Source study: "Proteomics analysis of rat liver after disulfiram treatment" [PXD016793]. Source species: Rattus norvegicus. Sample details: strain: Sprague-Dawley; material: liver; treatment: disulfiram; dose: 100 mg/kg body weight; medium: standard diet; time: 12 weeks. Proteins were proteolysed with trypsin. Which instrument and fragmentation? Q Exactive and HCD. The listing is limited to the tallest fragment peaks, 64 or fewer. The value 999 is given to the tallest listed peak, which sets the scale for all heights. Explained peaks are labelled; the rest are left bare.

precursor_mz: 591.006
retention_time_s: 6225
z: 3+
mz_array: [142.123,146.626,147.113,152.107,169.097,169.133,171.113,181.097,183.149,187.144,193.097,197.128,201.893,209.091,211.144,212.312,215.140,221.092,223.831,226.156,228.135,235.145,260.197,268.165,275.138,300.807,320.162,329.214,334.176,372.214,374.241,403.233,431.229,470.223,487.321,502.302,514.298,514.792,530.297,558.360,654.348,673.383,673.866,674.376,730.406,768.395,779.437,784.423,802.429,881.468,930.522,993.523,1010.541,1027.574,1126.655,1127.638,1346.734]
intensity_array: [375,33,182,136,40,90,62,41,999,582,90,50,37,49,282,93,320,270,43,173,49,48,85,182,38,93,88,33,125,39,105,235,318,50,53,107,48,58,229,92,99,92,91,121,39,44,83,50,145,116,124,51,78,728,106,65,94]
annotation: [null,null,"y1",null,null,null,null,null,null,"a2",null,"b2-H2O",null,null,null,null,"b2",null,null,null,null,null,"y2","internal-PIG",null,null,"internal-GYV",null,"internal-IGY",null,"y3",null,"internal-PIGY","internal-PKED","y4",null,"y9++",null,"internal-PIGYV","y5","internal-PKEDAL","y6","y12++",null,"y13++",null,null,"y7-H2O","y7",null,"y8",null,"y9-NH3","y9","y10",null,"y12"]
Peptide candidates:
1) LTPIGYVPKEDALNLK	firm
Molecular formula: C82H135N19O24
Theoretical neutral mass: 1769.9927 Da
Intensity explained: 51%
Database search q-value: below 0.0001
Observed mass: 1769.996 Da
Order not fixed by the main ion series: L1-T2, G5-Y6